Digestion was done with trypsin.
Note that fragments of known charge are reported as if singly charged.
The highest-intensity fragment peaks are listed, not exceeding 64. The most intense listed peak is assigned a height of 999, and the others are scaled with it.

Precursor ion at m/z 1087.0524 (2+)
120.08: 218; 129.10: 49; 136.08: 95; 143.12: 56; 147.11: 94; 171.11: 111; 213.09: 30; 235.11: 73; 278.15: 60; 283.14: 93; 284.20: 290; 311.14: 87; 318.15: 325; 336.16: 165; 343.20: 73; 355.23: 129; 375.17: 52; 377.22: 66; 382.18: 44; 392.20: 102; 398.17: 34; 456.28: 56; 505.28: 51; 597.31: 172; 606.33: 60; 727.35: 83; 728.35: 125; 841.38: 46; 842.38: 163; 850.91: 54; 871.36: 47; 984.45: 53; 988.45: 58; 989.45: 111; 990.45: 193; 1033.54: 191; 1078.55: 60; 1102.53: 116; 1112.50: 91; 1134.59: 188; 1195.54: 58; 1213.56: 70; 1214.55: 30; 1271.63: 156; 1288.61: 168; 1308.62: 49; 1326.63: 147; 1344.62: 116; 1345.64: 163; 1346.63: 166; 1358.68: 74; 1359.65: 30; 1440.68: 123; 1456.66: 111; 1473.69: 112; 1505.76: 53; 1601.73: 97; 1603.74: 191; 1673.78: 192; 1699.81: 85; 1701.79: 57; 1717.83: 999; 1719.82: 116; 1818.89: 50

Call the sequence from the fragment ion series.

Precursor m/z = 1087.0524, charge = 2+, neutral mass = 2172.090 Da.

y series | from C-terminus | start H2O + H+ (19.018):
y1 147.11: +128.09 = K
y2 278.15: +131.04 = M
y3 392.20: +114.05 = N
y4 505.28: +113.08 = L/I
y5 606.33: +101.05 = T
y(n) 1033.54: +427.21 = a gap, left open
y(n) 1134.59: +101.05 = T
y(n) 1271.63: +137.04 = H
y(n) 1358.68: +87.05 = S
y(n) 1505.76: +147.08 = F
y(n) 1717.83: +212.07 = a gap (could be D + P, in either order)
y(n) 1818.89: +101.06 = T
The gap from the last y ion to the whole peptide (MH+) is 354.21, which corresponds to a gap, left open

Starting from a proton (1.007), the b series reads from the N-terminus:
b2 171.11: +170.10 = a gap (could be A + V, or G + L/I, in either order)
b3 284.20: +113.09 = L/I
b4 355.23: +71.03 = A
b5 456.28: +101.05 = T
b(n) 1326.63: +870.35 = a gap, left open

Across the two ladders, b 1326.63 to the complement of y 1033.54: 186.07 = a gap (could be W, or A + D, or E + G, in either order)
Across the two ladders, b 1326.63 to the complement of y 606.33: 241.14 = a gap (could be L/I + Q, in either order)

From these steps alone: [170.10]LAT[212.07]FSHT[186.07][241.14]TLNMK. Any L could be I.

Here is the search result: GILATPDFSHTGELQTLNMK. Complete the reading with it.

Gap 170.10 -> GI (170.106)
Gap 212.07 -> PD (212.080)
Gap 186.07 -> GE (186.064)
Gap 241.14 -> LQ (241.143)
Whole peptide: calculated 2172.089 Da, measured 2172.090.

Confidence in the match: 99%
Marked peaks: 120.08 immonium F, 129.10 y1-H2O, 143.12 a2, 147.11 y1, 171.11 b2, 213.09 int(PD), 235.11 int(FS), 278.15 y2, 284.20 b3, 343.20 int(LQT), 355.23 b4, 375.17 y3-NH3, 392.20 y3, 456.28 b5, 505.28 y4, 606.33 y5, 850.91 y15-NH3++, 1033.54 y9, 1078.55 precursor-NH3++, 1134.59 y10, 1271.63 y11, 1308.62 b13-H2O, 1326.63 b13, 1358.68 y12, 1505.76 y13, 1603.74 y14-NH3, 1699.81 y15-H2O, 1717.83 y15, 1818.89 y16